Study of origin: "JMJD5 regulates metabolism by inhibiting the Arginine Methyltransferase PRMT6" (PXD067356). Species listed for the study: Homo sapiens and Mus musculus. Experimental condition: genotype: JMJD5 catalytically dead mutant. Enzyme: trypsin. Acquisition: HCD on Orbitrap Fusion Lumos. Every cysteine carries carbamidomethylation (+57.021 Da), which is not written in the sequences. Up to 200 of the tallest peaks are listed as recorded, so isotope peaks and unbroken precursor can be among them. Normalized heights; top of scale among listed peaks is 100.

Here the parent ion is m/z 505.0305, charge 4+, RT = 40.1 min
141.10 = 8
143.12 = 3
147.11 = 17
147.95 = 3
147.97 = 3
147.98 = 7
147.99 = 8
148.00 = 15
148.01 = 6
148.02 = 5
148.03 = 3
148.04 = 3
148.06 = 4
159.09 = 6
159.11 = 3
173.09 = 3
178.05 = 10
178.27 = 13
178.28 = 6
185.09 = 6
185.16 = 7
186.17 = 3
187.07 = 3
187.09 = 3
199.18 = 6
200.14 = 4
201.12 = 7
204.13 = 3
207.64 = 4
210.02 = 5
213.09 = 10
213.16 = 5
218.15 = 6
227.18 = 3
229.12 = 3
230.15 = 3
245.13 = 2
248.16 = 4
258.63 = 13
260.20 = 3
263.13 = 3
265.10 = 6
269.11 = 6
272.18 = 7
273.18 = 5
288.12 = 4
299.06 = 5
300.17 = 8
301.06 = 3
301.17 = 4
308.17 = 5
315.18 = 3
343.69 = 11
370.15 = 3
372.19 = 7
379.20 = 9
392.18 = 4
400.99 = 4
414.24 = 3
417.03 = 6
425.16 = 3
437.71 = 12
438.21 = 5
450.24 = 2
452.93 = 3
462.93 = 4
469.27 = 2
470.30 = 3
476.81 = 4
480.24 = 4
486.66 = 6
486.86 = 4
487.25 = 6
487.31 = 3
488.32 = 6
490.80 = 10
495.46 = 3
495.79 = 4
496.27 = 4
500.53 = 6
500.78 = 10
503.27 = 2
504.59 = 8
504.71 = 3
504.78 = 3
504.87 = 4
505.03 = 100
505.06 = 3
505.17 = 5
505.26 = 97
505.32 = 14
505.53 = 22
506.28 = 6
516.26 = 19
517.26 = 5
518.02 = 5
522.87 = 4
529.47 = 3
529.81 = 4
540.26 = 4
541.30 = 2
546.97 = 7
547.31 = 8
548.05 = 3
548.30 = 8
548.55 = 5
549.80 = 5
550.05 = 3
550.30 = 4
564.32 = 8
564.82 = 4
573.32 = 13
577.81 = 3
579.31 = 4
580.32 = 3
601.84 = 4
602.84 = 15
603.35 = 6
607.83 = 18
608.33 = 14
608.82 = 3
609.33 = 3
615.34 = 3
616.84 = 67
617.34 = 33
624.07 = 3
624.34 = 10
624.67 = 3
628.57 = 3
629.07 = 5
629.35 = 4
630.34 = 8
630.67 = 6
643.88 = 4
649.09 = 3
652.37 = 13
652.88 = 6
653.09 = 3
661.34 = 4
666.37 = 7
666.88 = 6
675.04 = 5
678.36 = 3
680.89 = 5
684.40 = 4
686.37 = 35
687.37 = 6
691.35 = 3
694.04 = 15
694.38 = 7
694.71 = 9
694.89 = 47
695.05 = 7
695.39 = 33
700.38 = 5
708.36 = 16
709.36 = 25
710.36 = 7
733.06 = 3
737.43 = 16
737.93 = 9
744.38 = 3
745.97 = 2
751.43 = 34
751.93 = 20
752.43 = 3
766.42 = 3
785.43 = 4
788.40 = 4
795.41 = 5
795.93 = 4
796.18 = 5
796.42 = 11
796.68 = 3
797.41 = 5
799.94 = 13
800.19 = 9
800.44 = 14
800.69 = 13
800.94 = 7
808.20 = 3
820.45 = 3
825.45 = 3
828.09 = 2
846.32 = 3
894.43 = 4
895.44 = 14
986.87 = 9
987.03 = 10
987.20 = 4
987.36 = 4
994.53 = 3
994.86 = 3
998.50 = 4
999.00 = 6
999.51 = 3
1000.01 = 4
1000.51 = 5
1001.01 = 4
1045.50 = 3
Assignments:
147.11: y1
230.15: y2-H2O
248.16: y2
258.63: y4++
308.17: internal GLH
315.18: y5++
343.69: y6++
370.15: internal HMT
379.20: y3
500.53: p-H2O++++
500.78: p-NH3++++
505.03: p++++
516.26: y4
517.26: y4 iso1
529.81: b9++
546.97: b15+++
547.31: b15+++ iso1
564.32: b10-H2O++
564.82: b10-H2O++ iso1
573.32: b10++
607.83: b11-H2O++
608.33: b11-H2O++ iso1
616.84: b11++
617.34: b11++ iso1
624.34: b17+++
624.67: b17+++ iso1
629.35: y5
666.37: b12++
666.88: b12++ iso1
686.37: y6
687.37: y6 iso1
694.89: b13++
695.39: b13++ iso1
700.38: b6-H2O
751.43: b14++
751.93: b14++ iso1
752.43: b14++ iso2
785.43: y7
Candidate sequences:
- VRSVFERALSSVGLHMTK [0.99]
Molecular formula: C88H149N27O25S
Calculated monoisotopic mass: 2016.0939 Da
Error: -0.5 ppm
Bonds covered: 9 of 17
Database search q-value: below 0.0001
Neutral mass: 2016.093 Da
Stretches of unproven order: V1-L9